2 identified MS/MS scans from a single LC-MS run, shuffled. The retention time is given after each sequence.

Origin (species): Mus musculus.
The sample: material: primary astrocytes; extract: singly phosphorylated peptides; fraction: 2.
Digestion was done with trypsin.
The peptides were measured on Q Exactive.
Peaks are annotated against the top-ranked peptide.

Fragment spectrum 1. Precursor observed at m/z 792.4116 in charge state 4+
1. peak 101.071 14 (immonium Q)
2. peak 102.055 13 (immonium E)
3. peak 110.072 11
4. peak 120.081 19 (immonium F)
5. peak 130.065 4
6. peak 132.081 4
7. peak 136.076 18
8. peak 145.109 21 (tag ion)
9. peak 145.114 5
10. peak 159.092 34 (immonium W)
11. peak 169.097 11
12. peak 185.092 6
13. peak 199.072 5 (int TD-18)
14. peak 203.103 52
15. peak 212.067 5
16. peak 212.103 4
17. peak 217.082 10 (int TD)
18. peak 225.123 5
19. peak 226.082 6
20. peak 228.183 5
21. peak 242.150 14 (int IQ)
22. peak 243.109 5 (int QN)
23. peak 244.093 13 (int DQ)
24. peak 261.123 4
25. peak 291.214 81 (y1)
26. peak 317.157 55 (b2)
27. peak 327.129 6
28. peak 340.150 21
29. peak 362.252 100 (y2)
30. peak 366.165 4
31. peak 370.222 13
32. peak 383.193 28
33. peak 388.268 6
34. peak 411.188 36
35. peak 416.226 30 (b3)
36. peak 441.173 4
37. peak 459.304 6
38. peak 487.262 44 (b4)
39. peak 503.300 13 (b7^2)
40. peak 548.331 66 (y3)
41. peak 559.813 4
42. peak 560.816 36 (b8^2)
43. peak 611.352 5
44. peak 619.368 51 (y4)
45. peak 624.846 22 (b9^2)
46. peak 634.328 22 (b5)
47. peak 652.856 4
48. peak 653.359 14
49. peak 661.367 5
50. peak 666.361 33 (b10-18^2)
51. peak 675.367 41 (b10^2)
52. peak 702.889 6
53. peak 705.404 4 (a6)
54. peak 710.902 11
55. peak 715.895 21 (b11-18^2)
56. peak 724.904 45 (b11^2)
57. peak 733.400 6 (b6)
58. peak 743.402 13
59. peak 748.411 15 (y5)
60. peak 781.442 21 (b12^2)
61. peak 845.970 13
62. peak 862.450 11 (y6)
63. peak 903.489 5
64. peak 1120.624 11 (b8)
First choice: [iTRAQ4plex]-GDVAFVK[iTRAQ4plex]DQTVIQNTDGNNNEAWAK[iTRAQ4plex]
How sure: firm
Retention time: 108.7 min

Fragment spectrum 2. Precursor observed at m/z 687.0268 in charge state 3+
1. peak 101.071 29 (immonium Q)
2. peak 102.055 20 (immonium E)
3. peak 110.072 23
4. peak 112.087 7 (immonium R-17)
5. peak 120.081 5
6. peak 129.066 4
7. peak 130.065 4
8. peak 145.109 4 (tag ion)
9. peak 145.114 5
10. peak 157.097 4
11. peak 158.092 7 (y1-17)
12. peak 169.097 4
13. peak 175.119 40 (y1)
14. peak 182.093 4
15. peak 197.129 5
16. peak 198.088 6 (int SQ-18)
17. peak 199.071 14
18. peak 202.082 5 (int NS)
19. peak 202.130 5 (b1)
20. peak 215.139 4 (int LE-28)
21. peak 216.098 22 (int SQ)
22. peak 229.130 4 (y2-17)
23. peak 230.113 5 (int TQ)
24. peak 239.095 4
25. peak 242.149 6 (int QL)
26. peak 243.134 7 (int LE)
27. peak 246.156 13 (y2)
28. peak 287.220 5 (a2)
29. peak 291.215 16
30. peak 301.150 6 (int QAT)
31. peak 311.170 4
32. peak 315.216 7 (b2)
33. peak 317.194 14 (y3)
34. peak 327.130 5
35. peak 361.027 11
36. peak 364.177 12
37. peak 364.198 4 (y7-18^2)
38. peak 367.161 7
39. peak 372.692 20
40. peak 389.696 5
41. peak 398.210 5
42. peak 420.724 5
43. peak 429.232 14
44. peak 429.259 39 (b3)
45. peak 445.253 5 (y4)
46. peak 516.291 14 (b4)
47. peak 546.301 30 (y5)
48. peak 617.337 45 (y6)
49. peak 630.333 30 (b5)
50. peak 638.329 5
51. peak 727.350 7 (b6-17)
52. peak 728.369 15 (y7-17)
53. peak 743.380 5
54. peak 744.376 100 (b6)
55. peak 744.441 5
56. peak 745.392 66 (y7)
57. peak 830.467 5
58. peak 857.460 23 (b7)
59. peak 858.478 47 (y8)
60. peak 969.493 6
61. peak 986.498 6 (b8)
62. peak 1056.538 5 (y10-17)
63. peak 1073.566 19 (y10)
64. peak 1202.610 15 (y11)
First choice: [iTRAQ4plex]-GINSNNLESQLQATQAAR
How sure: firm
Retention time: 101.6 min